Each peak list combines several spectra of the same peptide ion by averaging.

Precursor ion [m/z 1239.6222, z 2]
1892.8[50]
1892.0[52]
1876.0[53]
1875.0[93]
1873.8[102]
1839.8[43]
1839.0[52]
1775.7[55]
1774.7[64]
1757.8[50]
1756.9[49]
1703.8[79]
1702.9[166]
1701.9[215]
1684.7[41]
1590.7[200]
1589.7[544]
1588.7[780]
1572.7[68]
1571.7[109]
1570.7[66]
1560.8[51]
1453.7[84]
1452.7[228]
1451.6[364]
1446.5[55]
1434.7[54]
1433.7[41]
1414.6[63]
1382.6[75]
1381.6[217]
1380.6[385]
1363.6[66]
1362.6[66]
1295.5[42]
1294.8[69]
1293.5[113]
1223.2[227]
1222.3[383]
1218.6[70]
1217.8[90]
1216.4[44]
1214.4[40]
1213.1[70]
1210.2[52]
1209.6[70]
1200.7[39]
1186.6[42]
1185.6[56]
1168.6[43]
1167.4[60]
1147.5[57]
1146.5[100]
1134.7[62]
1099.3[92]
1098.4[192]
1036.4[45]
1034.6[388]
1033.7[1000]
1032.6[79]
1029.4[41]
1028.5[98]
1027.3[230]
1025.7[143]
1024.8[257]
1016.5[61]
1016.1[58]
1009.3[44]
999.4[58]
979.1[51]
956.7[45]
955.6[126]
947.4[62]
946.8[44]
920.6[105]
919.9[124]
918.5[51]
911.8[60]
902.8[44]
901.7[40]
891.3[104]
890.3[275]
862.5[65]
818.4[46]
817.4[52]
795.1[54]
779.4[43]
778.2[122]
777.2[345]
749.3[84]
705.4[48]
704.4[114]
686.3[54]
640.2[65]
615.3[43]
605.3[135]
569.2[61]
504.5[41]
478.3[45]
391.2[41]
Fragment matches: y3 at 391.2; y5 at 605.3; y6 at 704.4; y7 at 817.4; y8 at 918.5; y10 at 1146.5; y11 at 1293.5; y12 at 1380.6; y13 at 1451.6; y14 at 1588.7; y15 at 1701.9; y16++ at 919.9; y17++ at 955.6; y19++ at 1033.7; b6 at 569.2; b7 at 640.2; b8 at 777.2; b9 at 890.3; b10 at 1027.3; b11 at 1098.4; b14 at 1446.5; b17 at 1774.7; b18 at 1873.8; y6-H2O at 686.3; y12-H2O at 1362.6; y13-H2O at 1433.7; y13-NH3 at 1434.7; y14-H2O at 1570.7; y14-NH3 at 1571.7; y15-NH3 at 1684.7; b10-H2O at 1009.3; b12-H2O at 1167.4; a8 at 749.3; a10 at 999.4; y6 isotope at 705.4; b8 isotope at 778.2; b9 isotope at 891.3; b10 isotope at 1028.5; b11 isotope at 1099.3; y10 isotope at 1147.5; b12-H2O isotope at 1168.6; y12 isotope at 1381.6; y13 isotope at 1452.7; y14-NH3 isotope at 1572.7; y14 isotope at 1589.7; y15 isotope at 1702.9; b17 isotope at 1775.7; b18 isotope at 1875.0
Call: Q[-17.0265]VSDGVAHIHASFNNTIVTITDR
P(correct): 99%
Modified residues: cyclisation to pyroglutamate on Q1
Chemical formula: C107H168N32O36
Theoretical neutral mass: 2477.2299 Da
Share of listed intensity explained: 65%
Protein: Small ribosomal subunit protein uS11 (rpsK, P0A7R9)
Residues: 15-37
Stretches of unproven order: Q1-D4, G5-V6, T19-I20, T21-R23

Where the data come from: This one is from Escherichia coli. Fragment ions were generated by CID. Expect fragment mass errors of up to 0.5 m/z.